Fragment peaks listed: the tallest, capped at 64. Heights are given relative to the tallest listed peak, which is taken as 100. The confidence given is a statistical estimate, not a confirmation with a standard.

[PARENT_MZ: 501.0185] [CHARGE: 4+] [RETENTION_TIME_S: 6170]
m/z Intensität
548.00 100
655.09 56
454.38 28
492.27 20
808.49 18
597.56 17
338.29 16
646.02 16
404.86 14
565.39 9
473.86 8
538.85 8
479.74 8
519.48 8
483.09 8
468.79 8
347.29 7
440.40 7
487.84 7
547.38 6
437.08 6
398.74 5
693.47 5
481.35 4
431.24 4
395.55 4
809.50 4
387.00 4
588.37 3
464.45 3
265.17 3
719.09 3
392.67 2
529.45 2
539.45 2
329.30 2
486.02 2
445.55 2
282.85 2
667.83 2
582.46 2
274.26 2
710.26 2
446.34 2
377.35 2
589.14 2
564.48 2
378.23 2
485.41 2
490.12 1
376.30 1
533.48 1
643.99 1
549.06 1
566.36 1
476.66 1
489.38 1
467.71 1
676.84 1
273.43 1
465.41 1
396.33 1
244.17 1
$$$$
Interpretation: [TMT6plex]-FSTQDVGTFVQHIHR (confident)
Modified residues: a TMT 6/10/11-plex tag on the N-terminus
Mass error: +0.9 ppm
Explained intensity: 69%
Bond coverage: 7 of 14
From protein: Zinc finger protein 518A (ZNF518A, Q6AHZ1)
Order taken from the database: F1-S2, F9-R15
Peaks accounted for: 468.79 = y7++ | 519.48 = y8++ +T | 548.00 = y9++ +G | 597.56 = y10++ +V | 655.09 = y11++ +D | 719.09 = y12++ +Q | 479.74 = y12+++ | 464.45 = b2+ +[TMT6plex]-FS | 565.39 = b3+ +T | 693.47 = b4+ +Q | 808.49 = b5+ +D | 404.86 = b5++ | 454.38 = b6++ +V | 538.85 = y9-H2O++ | 646.02 = y11-H2O++ | 547.38 = b3-H2O+ | 473.86 = b7-H2O++ or y12-H2O+++ | 465.41 = b2+ isotope | 566.36 = b3+ isotope | 809.50 = b5+ isotope

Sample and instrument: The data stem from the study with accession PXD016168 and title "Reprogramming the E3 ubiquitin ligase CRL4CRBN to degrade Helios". Sample source (organism): Homo sapiens. Conditions of this sample: run type: fraction series; strain: Jurkat; material: cells; health: T-cell acute lymphoblastic leukemia cell line; time: 4 hours; tmt channels: vehicle (DMSO) x3, ALV1 1 µM, ALV2 1 µM; fraction: 18. The sample was digested using trypsin. Fragmentation: CID; instrument: Orbitrap Fusion Lumos. Fragment m/z values are accurate only to about 0.5.